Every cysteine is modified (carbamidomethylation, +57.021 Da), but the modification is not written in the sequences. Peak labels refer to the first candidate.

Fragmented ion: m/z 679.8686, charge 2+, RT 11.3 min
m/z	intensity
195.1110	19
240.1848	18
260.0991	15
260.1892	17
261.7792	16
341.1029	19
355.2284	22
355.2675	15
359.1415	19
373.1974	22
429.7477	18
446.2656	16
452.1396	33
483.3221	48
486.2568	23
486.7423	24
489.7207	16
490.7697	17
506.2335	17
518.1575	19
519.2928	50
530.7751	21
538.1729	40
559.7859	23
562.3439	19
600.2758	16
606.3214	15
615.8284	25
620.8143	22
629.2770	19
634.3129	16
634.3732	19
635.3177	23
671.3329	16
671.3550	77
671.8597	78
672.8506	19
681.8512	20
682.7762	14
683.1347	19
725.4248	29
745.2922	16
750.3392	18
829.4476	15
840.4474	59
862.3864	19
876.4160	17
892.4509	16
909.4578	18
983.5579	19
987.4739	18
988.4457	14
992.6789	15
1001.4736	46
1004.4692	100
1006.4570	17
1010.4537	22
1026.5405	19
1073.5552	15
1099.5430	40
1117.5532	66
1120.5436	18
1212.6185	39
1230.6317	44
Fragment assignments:
260.19 → y2 +LK
519.29 → y4 +CV
634.31 → y5 +D
876.42 → y7 +NQ
1004.47 → y8 +Q
1117.55 → y9 +I
1230.63 → y10 +L
615.83 → y10++
355.27 → b3 +KLI
483.32 → b4 +Q
725.42 → b6 +NQ
840.45 → b7 +D
1099.54 → b9 +CV
1212.62 → b10 +L
671.36 → precursor-NH3++
355.23 → internal LIQ
518.16 → internal NQDC
671.86 → precursor-NH3++ 13C
Possible peptides:
1) KLIQNQDCVLK: very high, 99%
PTMs: only the fixed ones | Calculated mass: 1357.7388 Da | Matched intensity: 46% | Backbone bonds with an ion: 8 of 10 | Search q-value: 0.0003 | Observed mass: 1357.723 Da

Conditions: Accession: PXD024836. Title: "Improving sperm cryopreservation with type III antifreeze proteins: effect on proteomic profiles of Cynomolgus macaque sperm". Conditions of this sample: organism: Macaca fascicularis; material: sperm. The sample was digested using trypsin. Spectrometer: timsTOF Pro.